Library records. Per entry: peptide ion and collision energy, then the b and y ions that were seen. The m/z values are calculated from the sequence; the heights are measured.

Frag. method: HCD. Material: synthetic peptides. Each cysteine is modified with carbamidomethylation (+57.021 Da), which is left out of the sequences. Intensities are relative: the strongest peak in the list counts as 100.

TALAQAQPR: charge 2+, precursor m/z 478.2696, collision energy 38
#1 173.0921   67 <b2>
#2 175.1190   19 <y1>
#3 272.1717   29 <y2>
#4 286.1761   19 <b3>
#5 357.2133   3 <b4>
#6 400.2303   11 <y3>
#7 471.2674   45 <y4>
#8 599.3260   59 <y5>
#9 670.3631   100 <y6>
#10 783.4471   50 <y7>
#11 854.4843   6 <y8>

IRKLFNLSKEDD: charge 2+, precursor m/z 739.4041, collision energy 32
#1 134.0448   10 <y1>
#2 249.0717   8 <y2>
#3 270.1924   7 <b2>
#4 398.2874   7 <b3>
#5 443.2871   5 <b7^2+>
#6 486.8031   13 <b8^2+>
#7 506.2093   31 <y4>
#8 511.3715   7 <b4>
#9 550.8506   59 <b9^2+>
#10 593.2413   25 <y5>
#11 615.3719   100 <b10^2+>
#12 658.4399   12 <b5>
#13 672.8853   78 <b11^2+>
#14 772.4828   23 <b6>
#15 820.3683   6 <y7>
#16 885.5669   34 <b7>
#17 972.5989   39 <b8>
#18 1100.6938   17 <b9>

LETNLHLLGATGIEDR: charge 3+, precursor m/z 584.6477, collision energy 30
#1 175.1190   15 <y1>
#2 243.1339   53 <b2>
#3 290.1459   14 <y2>
#4 344.1816   2 <b3>
#5 345.6745   11 <y6^2+>
#6 354.6874   6 <b6^2+>
#7 411.2294   5 <b7^2+>
#8 419.1885   23 <y3>
#9 466.2458   20 <y9^2+>
#10 522.7878   1 <y10^2+>
#11 532.2725   13 <y4>
#12 571.3086   2 <b5>
#13 582.3246   5 <b11^2+>
#14 589.2940   53 <y5>
#15 591.3173   25 <y11^2+>
#16 647.8593   8 <y12^2+>
#17 690.3417   39 <y6>
#18 704.8808   7 <y13^2+>
#19 708.3675   17 <b6>
#20 755.4046   100 <y14^2+>
#21 761.3788   13 <y7>
#22 818.4003   74 <y8>
#23 819.9259   38 <y15^2+>
#24 821.4516   15 <b7>
#25 931.4843   53 <y9>
#26 934.5356   4 <b8>
#27 991.5571   4 <b9>
#28 1044.5684   29 <y10>
#29 1062.5942   7 <b10>
#30 1181.6273   8 <y11>
#31 1220.6633   3 <b12>

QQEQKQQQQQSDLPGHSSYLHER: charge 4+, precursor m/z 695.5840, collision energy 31
#1 175.1190   12 <y1>
#2 257.1244   23 <b2>
#3 304.1616   6 <y2>
#4 385.6932   5 <b6^2+>
#5 386.1670   11 <b3>
#6 441.2205   23 <y3>
#7 513.7518   7 <b8^2+>
#8 514.7490   30 <y8^2+>
#9 543.2598   10 <y9^2+>
#10 554.3045   10 <y4>
#11 591.7861   100 <y10^2+>
#12 642.3206   5 <b5>
#13 648.3282   65 <y11^2+>
#14 705.8417   15 <y12^2+>
#15 717.3679   13 <y5>
#16 749.3577   58 <y13^2+>
#17 756.0368   19 <y19^3+>
#18 770.3792   5 <b6>
#19 798.7230   10 <y20^3+>
#20 804.3999   35 <y6>
#21 813.3870   32 <y14^2+>
#22 841.7372   18 <y21^3+>
#23 877.4163   17 <y15^2+>
#24 891.4319   43 <y7>
#25 1085.5123   7 <y9>
#26 1182.5651   25 <y10>

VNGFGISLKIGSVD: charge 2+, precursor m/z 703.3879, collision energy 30
#1 134.0448   32 <y1>
#2 214.1186   51 <b2>
#3 271.1401   58 <b3>
#4 490.2508   16 <y5>
#5 618.3457   49 <y6>
#6 731.4298   30 <y7>
#7 818.4618   100 <y8>
#8 988.5673   68 <y10>
#9 1135.6357   23 <y11>
#10 1192.6572   31 <y12>

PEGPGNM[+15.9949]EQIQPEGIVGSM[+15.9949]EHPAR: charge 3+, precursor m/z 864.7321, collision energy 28
#1 175.1190   7 <y1>
#2 227.1026   24 <b2>
#3 240.6375   2 <y4^2+>
#4 246.1561   3 <y2>
#5 284.1241   52 <b3>
#6 343.2088   44 <y3>
#7 422.1925   3 <y7^2+>
#8 438.1983   3 <b5>
#9 450.7032   22 <y8^2+>
#10 480.2677   16 <y4>
#11 500.2375   25 <y9^2+>
#12 552.2413   10 <b6>
#13 556.7795   5 <y10^2+>
#14 585.2902   13 <y11^2+>
#15 609.3104   7 <y5>
#16 698.3379   100 <y13^2+>
#17 756.3458   5 <y6>
#18 762.3672   7 <y14^2+>
#19 828.3193   13 <b8>
#20 843.3777   36 <y7>
#21 900.3992   64 <y8>
#22 947.4598   3 <y17^2+>
#23 956.3778   42 <b9>
#24 999.4677   44 <y9>
#25 1069.4619   36 <b10>
#26 1112.5518   7 <y10>
#27 1125.4938   5 <b21^2+>
#28 1155.0361   5 <y21^2+>
#29 1169.5731   18 <y11>
#30 1183.5469   5 <y22^2+>
#31 1197.5205   68 <b11>
#32 1298.6157   4 <y12>
#33 1395.6686   51 <y13>
#34 1423.6158   4 <b13>
#35 1480.6373   8 <b14>
#36 1523.7271   3 <y14>
#37 1593.7213   4 <b15>

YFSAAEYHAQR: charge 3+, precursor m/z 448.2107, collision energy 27
#1 175.1190   5 <y1>
#2 256.1404   5 <y4^2+>
#3 303.1775   6 <y2>
#4 311.1390   13 <b2>
#5 337.6721   12 <y5^2+>
#6 374.2146   18 <y3>
#7 398.1711   1 <b3>
#8 402.1934   7 <y6^2+>
#9 437.7119   37 <y7^2+>
#10 473.2305   24 <y8^2+>
#11 511.2736   27 <y4>
#12 516.7465   100 <y9^2+>
#13 590.2807   22 <y10^2+>
#14 669.2878   1 <b6>
#15 674.3369   22 <y5>
#16 803.3795   12 <y6>
#17 874.4166   13 <y7>
#18 945.4537   4 <y8>
#19 1032.4857   1 <y9>

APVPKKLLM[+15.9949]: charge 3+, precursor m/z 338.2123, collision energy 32
#1 166.0532   72 <y1>
#2 169.0972   14 <b2>
#3 279.1373   28 <y2>
#4 365.2183   3 <b4>
#5 373.2357   68 <y6^2+>
#6 392.2214   8 <y3>
#7 422.7699   6 <y7^2+>
#8 520.3163   48 <y4>
#9 648.4113   35 <y5>
#10 745.4641   100 <y6>
#11 844.5325   4 <y7>

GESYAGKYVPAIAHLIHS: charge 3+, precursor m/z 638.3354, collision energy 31
#1 106.0499   6 <y1>
#2 187.0713   47 <b2>
#3 235.1421   5 <y4^2+>
#4 243.1088   51 <y2>
#5 274.1034   30 <b3>
#6 303.6715   25 <y5^2+>
#7 339.1901   23 <y6^2+>
#8 347.1638   2 <b7^2+>
#9 356.1928   20 <y3>
#10 395.7321   17 <y7^2+>
#11 428.6954   4 <b8^2+>
#12 431.2507   7 <y8^2+>
#13 437.1667   4 <b4>
#14 469.2769   21 <y4>
#15 478.2296   4 <b9^2+>
#16 479.7771   100 <y9^2+>
#17 508.2038   9 <b5>
#18 526.7560   11 <b10^2+>
#19 529.3113   5 <y10^2+>
#20 562.2745   6 <b11^2+>
#21 565.2253   3 <b6>
#22 606.3358   44 <y5>
#23 610.8430   5 <y11^2+>
#24 618.8166   4 <b12^2+>
#25 674.8904   5 <y12^2+>
#26 677.3729   55 <y6>
#27 693.3203   16 <b7>
#28 703.4012   16 <y13^2+>
#29 722.8646   17 <b14^2+>
#30 738.9197   20 <y14^2+>
#31 779.4066   20 <b15^2+>
#32 790.4570   23 <y7>
#33 820.4514   10 <y15^2+>
#34 835.9487   19 <b16^2+>
#35 856.3835   53 <b8>
#36 861.4941   17 <y8>
#37 863.9674   18 <y16^2+>
#38 904.4781   2 <b17^2+>
#39 955.4520   50 <b9>
#40 958.5469   79 <y9>
#41 1057.6152   7 <y10>
#42 1123.5419   23 <b11>
#43 1220.6786   6 <y11>
#44 1236.6259   4 <b12>
#45 1307.6631   7 <b13>

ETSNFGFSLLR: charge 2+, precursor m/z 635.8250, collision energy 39
#1 175.1190   34 <y1>
#2 231.0975   6 <b2>
#3 288.2030   12 <y2>
#4 401.2871   9 <y3>
#5 432.1725   1 <b4>
#6 488.3191   38 <y4>
#7 579.2409   1 <b5>
#8 635.3875   31 <y5>
#9 692.4090   100 <y6>
#10 839.4774   42 <y7>
#11 953.5203   17 <y8>
#12 1040.5524   29 <y9>
#13 1141.6000   2 <y10>

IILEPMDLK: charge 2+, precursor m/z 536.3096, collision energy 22
#1 147.1128   1 <y1>
#2 227.1754   69 <b2>
#3 260.1969   5 <y2>
#4 302.1622   1 <y5^2+>
#5 340.2595   9 <b3>
#6 375.2238   1 <y3>
#7 423.2255   7 <y7^2+>
#8 469.3021   8 <b4>
#9 479.7675   4 <y8^2+>
#10 506.2643   1 <y4>
#11 566.3548   1 <b5>
#12 603.3171   26 <y5>
#13 697.3953   1 <b6>
#14 732.3597   15 <y6>
#15 812.4222   2 <b7>
#16 845.4437   100 <y7>
#17 925.5063   1 <b8>
#18 958.5278   5 <y8>

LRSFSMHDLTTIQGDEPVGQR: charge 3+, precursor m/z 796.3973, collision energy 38
#1 175.1190   19 <y1>
#2 360.1990   6 <y3>
#3 430.2158   15 <b7^2+>
#4 487.7293   100 <b8^2+>
#5 504.2929   2 <b4>
#6 544.2713   14 <b9^2+>
#7 556.3202   36 <y5>
#8 591.3250   9 <b5>
#9 594.7952   3 <b10^2+>
#10 645.3190   3 <b11^2+>
#11 685.3628   31 <y6>
#12 722.3654   35 <b6>
#13 800.3897   6 <y7>
#14 857.4112   29 <y8>
#15 859.4243   10 <b7>
#16 974.4512   16 <b8>
#17 985.4697   21 <y9>
#18 1098.5538   10 <y10>
#19 1199.6014   6 <y11>
#20 1300.6492   7 <y12>